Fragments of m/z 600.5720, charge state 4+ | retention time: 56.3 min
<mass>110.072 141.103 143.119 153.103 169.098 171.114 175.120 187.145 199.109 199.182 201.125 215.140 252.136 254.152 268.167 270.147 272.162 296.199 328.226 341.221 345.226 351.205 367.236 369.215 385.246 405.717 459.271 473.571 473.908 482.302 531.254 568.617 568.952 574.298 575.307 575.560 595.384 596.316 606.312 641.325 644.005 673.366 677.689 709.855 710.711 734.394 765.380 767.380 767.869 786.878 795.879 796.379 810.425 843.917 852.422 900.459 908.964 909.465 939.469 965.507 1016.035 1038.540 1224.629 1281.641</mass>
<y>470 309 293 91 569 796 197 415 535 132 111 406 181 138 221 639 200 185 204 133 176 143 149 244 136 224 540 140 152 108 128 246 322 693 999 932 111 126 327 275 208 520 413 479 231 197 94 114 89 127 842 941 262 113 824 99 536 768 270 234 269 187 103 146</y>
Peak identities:
110.072,imm. H
141.103,PA-CO internal
169.098,PA internal
171.114,a2+
175.120,y1+
187.145,TL-CO internal
199.109,b2+
201.125,VT internal
215.140,TL internal
252.136,b3-H2O+
254.152,AVT-H2O internal
268.167,PAV internal
270.147,b3+
272.162,AVT internal
328.226,TLL internal
341.221,a4+
345.226,y3+
351.205,b4-H2O+
369.215,b4+
385.246,AVTL internal
405.717,y7++
459.271,y4+
473.571,y12+++
473.908,y12+++ iso1
482.302,PAVTL internal
568.617,y15+++
568.952,y15+++ iso1
574.298,y5+
575.307,y21++++
575.560,y21++++ iso1
595.384,PAVTLL internal
596.316,prec-NH3++++
606.312,y16+++
641.325,y11++
644.005,y17+++
673.366,y6+
677.689,y18+++
709.855,y12++
710.711,y19+++
734.394,y20+++
786.878,y14-H2O++
795.879,y14++
796.379,y14++ iso1
810.425,y7+
852.422,y15++
900.459,y16-NH3++
908.964,y16++
909.465,y16++ iso1
939.469,y8+
965.507,y17++
1016.035,y18++
1038.540,y9+
1224.629,y10+
1281.641,y11+
Candidates, best first:
1) TPAVTLLLGDHGWVEHVDNGIR | almost certain
Modified residues: none
Molecular formula: C107H167N31O32
Precursor mass error: +8.1 ppm
Intensity explained: 93%
Protein match: tRNA wybutosine-synthesizing protein 2 homolog (TRMT12, Q53H54)
Protein's organism: Homo sapiens
Order taken from the database: G9-D10, G20-I21

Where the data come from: The sample comes from Homo sapiens. Proteins were cut into peptides with trypsin. Note that fragmentation was by HCD.